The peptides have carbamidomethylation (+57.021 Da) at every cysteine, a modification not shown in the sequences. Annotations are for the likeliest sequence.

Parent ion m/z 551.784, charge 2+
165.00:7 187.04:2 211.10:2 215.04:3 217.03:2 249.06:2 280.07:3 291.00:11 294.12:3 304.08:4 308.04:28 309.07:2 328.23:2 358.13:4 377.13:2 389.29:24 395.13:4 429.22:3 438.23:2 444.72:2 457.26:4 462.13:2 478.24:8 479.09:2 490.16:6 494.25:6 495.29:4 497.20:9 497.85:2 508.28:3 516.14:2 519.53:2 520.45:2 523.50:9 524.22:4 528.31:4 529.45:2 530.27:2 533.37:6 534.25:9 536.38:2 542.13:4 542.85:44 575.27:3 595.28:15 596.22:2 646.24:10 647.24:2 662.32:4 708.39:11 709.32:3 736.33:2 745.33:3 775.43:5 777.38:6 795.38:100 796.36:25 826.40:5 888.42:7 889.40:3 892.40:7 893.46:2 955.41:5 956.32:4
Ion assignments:
mz,ion
294.12,y2
494.25,y4
595.28,y5
708.39,y6
795.38,y7
955.41,y8
478.24,y8^2
308.04,b2
395.13,b3
508.28,b4
777.38,y7-18
291.00,b2-17
377.13,b3-18
490.16,b4-18
280.07,a2
389.29,y3-18 or y7-18^2
542.85,p-18^2
596.22,y5 13C
709.32,y6 13C
796.36,y7 13C
Interpretation: FCSITSLFK
Reliability: 99%
Modifications: only the fixed ones
Matched intensity: 66%
Backbone bonds with an ion: 6 of 8
Precursor neutral mass: 1101.553 Da
Peptide ends: one end was not made by the enzyme
Order not shown by the fragments: S6-L7, F8-K9

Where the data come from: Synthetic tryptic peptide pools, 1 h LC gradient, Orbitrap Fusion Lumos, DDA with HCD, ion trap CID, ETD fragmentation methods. Conditions of this sample: run type: standard; material: synthetic tryptic peptide pool. Fragmentation was done with CID. Fragments were measured at unit resolution, so match them within 0.5 m/z. These are synthetic peptides, not a digest.